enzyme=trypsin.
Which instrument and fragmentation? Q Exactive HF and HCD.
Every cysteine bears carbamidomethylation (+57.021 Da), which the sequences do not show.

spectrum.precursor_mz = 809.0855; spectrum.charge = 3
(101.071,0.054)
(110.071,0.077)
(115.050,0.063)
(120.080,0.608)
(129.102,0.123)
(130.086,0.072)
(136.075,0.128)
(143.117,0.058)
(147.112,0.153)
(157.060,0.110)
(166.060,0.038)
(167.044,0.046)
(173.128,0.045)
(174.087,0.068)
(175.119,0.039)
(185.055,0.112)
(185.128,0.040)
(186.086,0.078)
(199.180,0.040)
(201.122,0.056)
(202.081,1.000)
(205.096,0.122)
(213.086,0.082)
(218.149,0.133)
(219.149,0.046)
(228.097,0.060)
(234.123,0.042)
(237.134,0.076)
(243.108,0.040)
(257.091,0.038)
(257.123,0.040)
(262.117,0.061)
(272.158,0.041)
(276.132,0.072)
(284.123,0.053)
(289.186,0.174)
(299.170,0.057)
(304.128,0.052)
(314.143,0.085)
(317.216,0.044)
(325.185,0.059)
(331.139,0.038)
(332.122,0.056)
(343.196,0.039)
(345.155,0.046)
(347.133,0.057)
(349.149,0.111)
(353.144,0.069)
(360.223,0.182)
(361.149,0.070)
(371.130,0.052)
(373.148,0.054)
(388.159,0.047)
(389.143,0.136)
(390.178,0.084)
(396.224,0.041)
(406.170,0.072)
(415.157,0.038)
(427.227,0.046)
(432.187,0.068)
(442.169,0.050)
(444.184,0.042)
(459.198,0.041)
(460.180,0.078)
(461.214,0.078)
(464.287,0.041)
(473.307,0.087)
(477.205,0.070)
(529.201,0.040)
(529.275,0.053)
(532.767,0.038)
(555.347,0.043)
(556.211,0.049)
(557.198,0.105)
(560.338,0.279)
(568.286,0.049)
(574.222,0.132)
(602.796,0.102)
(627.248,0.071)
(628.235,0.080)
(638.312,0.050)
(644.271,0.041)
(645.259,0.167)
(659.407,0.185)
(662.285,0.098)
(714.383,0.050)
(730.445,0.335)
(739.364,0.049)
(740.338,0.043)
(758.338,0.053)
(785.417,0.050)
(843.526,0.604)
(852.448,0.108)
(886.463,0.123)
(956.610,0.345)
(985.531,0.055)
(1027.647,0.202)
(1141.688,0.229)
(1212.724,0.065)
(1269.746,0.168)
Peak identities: 147.11 [y1 +K], 317.22 [y3 +GL], 464.29 [y4 +F], 714.38 [y6 +YS], 785.42 [y7 +A], 886.46 [y8 +T], 985.53 [y9 +V], 237.13 [b2 +VH], 739.36 [b6], 852.45 [b7 +L], 532.77 [b9++ +PD], 568.29 [b10++ +A], 129.10 [y1-H2O], 130.09 [y1-NH3], 602.80 [b11-H2O++], 638.31 [b12-H2O++], 110.07 [imm(H)], 120.08 [imm(F)], 136.08 [imm(Y)]
Candidate: VHFFHALPDASAFVTAYSFGLK
Match confidence: 55%
Could also be: VHFFHALPDASAFVTAYSFGIK (prob. 30%)
Observed mass: 2424.235 Da